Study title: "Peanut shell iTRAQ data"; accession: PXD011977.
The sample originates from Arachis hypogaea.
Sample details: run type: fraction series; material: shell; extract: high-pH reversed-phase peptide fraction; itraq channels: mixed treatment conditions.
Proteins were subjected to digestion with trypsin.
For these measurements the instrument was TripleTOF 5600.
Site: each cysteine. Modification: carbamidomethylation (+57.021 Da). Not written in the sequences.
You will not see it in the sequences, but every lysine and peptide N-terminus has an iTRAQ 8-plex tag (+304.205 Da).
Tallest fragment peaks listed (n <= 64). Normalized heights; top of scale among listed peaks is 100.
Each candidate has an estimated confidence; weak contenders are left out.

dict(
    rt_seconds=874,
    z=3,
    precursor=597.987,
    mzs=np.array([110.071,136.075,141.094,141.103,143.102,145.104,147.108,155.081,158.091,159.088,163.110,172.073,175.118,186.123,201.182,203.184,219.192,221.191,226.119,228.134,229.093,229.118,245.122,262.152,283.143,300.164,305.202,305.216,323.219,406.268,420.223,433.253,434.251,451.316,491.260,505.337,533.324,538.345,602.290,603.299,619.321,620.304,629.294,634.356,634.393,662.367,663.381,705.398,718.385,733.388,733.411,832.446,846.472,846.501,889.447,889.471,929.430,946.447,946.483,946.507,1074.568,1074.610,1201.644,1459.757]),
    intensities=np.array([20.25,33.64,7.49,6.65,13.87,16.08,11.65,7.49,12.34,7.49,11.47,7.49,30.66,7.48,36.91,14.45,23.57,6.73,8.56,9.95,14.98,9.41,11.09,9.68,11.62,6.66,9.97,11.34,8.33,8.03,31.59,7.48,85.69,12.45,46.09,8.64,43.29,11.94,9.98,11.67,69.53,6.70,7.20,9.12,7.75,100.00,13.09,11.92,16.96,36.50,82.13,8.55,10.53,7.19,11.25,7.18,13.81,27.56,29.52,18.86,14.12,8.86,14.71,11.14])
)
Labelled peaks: 158.09 y1-NH3, 172.07 internal-GN, 175.12 y1, 228.13 internal-VQ, 229.09 internal-GGN, 229.12 internal-VE, 245.12 y2-NH3, 262.15 y2, 420.22 y4, 434.25 b1, 491.26 y5, 505.34 a2, 533.32 b2, 602.29 y6-NH3, 619.32 y6, 662.37 b3, 718.39 y7, 733.41 b4, 846.50 b5, 889.45 y9, 929.43 y10-NH3, 946.48 y10, 1074.57 b8, 1459.76 b12
Proposed sequence: EVEAIGGNVQASASR (confidence 99%)
Molecular formula: C67[13C]7H126N23[15N]O27 | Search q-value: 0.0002 | Organism: Arachis hypogaea | Precursor neutral mass: 1790.939 Da | Order not fixed by the main ion series: G7-N8